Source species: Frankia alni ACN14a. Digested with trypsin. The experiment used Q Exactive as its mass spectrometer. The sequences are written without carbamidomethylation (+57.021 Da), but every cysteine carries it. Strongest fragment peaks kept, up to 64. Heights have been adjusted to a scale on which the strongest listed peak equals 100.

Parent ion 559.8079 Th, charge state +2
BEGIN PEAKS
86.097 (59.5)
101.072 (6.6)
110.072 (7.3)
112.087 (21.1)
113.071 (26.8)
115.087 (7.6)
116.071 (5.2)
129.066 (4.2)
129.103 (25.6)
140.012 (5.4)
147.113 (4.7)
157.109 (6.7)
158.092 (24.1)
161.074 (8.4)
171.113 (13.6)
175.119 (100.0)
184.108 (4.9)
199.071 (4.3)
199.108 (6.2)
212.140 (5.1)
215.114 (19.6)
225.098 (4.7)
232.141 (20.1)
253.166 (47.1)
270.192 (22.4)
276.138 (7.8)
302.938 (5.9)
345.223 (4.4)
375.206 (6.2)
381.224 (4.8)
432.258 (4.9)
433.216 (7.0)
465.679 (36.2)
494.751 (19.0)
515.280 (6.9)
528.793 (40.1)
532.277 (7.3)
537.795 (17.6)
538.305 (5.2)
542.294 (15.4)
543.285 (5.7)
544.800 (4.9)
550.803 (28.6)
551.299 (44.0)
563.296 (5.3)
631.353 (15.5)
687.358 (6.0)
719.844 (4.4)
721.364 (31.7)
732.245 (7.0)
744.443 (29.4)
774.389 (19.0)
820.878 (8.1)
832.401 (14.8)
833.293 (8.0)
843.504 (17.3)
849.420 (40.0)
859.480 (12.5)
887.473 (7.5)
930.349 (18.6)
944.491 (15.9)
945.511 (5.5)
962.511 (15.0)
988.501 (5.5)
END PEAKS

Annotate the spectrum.
86.097 imm(L/I)
101.072 imm(Q)
112.087 imm(R-NH3)
157.109 y1-H2O
158.092 y1-NH3
171.113 int IG
175.119 y1
215.114 y2-NH3
232.141 y2
253.166 b2-NH3
270.192 b2
345.223 y3
381.224 b3-NH3
432.258 y4
494.751 y9-NH3 2+
538.305 b5-H2O
550.803 prec-H2O 2+
551.299 prec-NH3 2+
563.296 y5
687.358 b6
721.364 y7
774.389 b7
832.401 y8-NH3
849.420 y8
859.480 a8
887.473 b8
944.491 b9
988.501 y9-NH3

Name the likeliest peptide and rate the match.
LRQGTMSIGR
Probability: 99%

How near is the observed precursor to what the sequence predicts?
Error in ppm: -1.2 (calculated m/z 559.8086).

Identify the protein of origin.
ABC transporter ATP-binding protein (FRAAL1581, Q0RQD9), residues 184 to 193.

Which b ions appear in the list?
b2, b6, b7, b8 and b9.